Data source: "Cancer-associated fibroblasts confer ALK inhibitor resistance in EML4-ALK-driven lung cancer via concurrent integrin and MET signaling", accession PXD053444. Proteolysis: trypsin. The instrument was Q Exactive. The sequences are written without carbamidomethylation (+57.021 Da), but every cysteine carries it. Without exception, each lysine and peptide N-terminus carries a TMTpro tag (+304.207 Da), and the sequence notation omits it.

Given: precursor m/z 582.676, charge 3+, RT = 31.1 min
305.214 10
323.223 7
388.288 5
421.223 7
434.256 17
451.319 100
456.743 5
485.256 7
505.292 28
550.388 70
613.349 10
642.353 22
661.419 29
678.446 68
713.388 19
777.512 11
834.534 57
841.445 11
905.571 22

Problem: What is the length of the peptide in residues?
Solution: A total of 11 residues.

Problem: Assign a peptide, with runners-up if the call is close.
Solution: EAHAQAGVQVK
Certainty: almost certain

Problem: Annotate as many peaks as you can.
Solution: 451.319: y1 | 550.388: y2 | 678.446: y3 | 777.512: y4 | 834.534: y5 | 905.571: y6 | 434.256: b1 | 505.292: b2 | 642.353: b3 | 713.388: b4 | 841.445: b5 | 421.223: b5(2+) | 456.743: b6(2+) | 485.256: b7(2+) | 661.419: y3-NH3 | 305.214: whole tag

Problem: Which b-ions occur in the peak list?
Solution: b1, b2, b3, b4, b5, b6 and b7.

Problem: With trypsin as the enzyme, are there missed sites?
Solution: None were missed.

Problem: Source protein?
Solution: Histone deacetylase 4 (HDAC4, P56524), residues 549 to 559.

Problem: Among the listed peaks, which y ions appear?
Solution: y1, y2, y3, y4, y5 and y6.